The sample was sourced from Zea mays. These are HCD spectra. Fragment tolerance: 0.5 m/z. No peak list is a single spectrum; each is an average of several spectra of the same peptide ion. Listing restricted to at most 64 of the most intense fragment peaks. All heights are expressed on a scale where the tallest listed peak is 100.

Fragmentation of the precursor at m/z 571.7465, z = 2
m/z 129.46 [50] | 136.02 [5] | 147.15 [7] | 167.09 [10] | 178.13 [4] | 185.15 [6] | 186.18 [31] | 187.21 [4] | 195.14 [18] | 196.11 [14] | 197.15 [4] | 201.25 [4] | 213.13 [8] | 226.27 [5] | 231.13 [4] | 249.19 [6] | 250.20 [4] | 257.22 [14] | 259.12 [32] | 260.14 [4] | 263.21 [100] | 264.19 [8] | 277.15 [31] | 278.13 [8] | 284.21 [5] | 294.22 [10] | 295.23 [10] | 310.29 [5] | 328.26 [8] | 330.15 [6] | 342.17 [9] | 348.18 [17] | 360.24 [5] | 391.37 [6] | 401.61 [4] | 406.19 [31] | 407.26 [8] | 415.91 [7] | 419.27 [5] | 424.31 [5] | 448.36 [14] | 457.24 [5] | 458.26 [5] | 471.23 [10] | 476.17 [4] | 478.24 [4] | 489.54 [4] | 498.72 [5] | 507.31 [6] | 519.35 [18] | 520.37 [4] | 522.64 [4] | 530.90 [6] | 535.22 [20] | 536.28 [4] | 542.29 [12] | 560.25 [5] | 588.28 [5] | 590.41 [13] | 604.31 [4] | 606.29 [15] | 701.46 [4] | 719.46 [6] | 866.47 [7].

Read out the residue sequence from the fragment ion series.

The precursor is at m/z 571.7465, its charge is 2+, and its neutral mass is 1141.478 Da.

Series: y; read from: C-terminus; start: water plus a proton (19.018):
y2 263.21: +244.19 = a gap consistent with D + E, or F + P, or L/I + M, or M(+15.99) + P
y3 391.37: +128.16 = K/Q
y4 448.36: +56.99 = G
y5 519.35: +70.99 = A
y6 590.41: +71.06 = A
y7 719.46: +129.05 = E
y8 866.47: +147.01 = a gap consistent with F, or M(+15.99)
Beyond the last y ion, up to the whole peptide (MH+): 276.02 = a gap consistent with E + F, or E + M(+15.99), or L/I + Y

We read the b series from the N-terminus, starting from a proton (1.007):
b2 277.15: +276.14 = a gap consistent with E + F, or E + M(+15.99), or L/I + Y
b3 424.31: +147.16 = a gap consistent with F, or M(+15.99)

These singly charged ions give only part of the sequence: [gap 276.14][gap 147.16]EAAG(K/Q)[gap 244.19].

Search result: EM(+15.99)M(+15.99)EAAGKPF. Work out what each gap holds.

276.14 Da is EM(+15.99), whose residues add up to 276.078.
147.16 Da is M(+15.99), whose residues add up to 147.035.
244.19 Da is PF, whose residues add up to 244.121.
The peptide's calculated mass is 1141.478 Da.

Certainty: 99%
Identified fragments:
a2: 249.19
b2-H2O: 259.12
y2: 263.21
b2: 277.15
y7^2: 360.24
y3: 391.37
b3-H2O: 406.19
b3-H2O+i: 407.26
b3: 424.31
y4: 448.36
y9^2: 507.31
y5: 519.35
y5+i: 520.37
b4-H2O: 535.22
b4-H2O+i: 536.28
y6: 590.41
b5-H2O: 606.29
y7-H2O: 701.46
y7: 719.46
y8: 866.47